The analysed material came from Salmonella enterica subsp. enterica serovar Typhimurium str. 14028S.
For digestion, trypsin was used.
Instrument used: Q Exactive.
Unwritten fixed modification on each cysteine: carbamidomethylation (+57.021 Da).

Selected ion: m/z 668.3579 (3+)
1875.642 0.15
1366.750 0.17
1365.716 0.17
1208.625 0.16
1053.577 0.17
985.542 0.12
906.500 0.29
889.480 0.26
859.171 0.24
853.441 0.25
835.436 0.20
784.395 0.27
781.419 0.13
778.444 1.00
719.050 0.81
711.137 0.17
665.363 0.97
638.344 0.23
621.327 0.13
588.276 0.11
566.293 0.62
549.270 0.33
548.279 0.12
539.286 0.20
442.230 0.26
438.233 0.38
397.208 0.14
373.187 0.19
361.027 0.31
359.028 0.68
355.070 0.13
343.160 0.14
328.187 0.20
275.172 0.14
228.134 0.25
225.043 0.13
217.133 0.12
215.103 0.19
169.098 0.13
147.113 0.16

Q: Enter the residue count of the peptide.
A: It contains 18 residues.

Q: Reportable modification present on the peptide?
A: None.

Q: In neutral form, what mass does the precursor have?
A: 2002.052 Da, calculated as (m/z − 1.00728) × 3.

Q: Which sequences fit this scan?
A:
- VDLNPVGTGPFQLVQYQK | very strong

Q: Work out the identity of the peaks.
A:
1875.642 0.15 unknown
1366.750 0.17 unknown
1365.716 0.17 y12
1208.625 0.16 unknown
1053.577 0.17 y8
985.542 0.12 unknown
906.500 0.29 y7
889.480 0.26 y7-NH3
859.171 0.24 unknown
853.441 0.25 b9
835.436 0.20 b9-H2O
784.395 0.27 unknown
781.419 0.13 y14 2+
778.444 1.00 y6
719.050 0.81 unknown
711.137 0.17 unknown
665.363 0.97 y5
638.344 0.23 b6
621.327 0.13 b6-NH3
588.276 0.11 unknown
566.293 0.62 y4
549.270 0.33 y4-NH3
548.279 0.12 unknown
539.286 0.20 b5
442.230 0.26 b4
438.233 0.38 y3
397.208 0.14 unknown
373.187 0.19 int. PFQ
361.027 0.31 unknown
359.028 0.68 unknown
355.070 0.13 unknown
343.160 0.14 int. DLN
328.187 0.20 b3
275.172 0.14 y2
228.134 0.25 int. LN
225.043 0.13 unknown
217.133 0.12 unknown
215.103 0.19 b2
169.098 0.13 unknown
147.113 0.16 y1

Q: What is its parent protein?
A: Dipeptide transport protein (dppA, A0A0F6B8B4, Salmonella typhimurium), residues 203 to 220 (other genes whose proteins hold it: 16).

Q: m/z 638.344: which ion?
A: m/z 638.344: b6, the first 6 residues (VDLNPV), charge 1+.